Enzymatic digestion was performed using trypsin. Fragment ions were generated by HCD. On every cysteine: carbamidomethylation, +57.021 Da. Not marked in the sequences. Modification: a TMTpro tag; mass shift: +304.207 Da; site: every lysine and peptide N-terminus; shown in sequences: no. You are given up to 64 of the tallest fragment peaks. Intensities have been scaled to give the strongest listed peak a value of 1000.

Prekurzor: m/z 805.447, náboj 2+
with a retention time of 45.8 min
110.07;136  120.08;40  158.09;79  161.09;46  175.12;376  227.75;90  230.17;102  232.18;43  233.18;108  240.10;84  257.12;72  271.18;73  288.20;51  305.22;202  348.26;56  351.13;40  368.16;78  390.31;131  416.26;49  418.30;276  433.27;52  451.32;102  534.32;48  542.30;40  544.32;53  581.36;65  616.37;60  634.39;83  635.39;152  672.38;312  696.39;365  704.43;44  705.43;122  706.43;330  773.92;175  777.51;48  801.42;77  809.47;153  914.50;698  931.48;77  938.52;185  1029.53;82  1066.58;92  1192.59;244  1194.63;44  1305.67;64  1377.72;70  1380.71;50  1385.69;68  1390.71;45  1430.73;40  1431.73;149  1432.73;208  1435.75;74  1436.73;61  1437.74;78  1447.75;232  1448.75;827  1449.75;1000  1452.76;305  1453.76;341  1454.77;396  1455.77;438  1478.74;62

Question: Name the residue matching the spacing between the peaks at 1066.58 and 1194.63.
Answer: Subtraction gives 128.05, which matches the residue mass of glutamine (Q) (128.06).

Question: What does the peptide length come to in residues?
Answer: Residues: 10.

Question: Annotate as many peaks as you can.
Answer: 175.12: y1+ | 288.20: y2+ | 416.26: y3+ | 544.32: y4+ | 672.38: y5+ | 801.42: y6+ | 914.50: y7+ | 1029.53: y8+ | 1192.59: y9+ | 418.30: b1+ | 581.36: b2+ | 696.39: b3+ | 809.47: b4+ | 938.52: b5+ | 1066.58: b6+ | 1194.63: b7+ | 158.09: y1-NH3+ | 271.18: y2-NH3+ | 1305.67: b8-NH3+ | 390.31: a1+ | 305.22: cleaved tag

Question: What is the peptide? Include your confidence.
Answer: LYDIEQQQIR
Estimated confidence: 0.99

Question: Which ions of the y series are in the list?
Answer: y1, y2, y3, y4, y5, y6, y7, y8 and y9.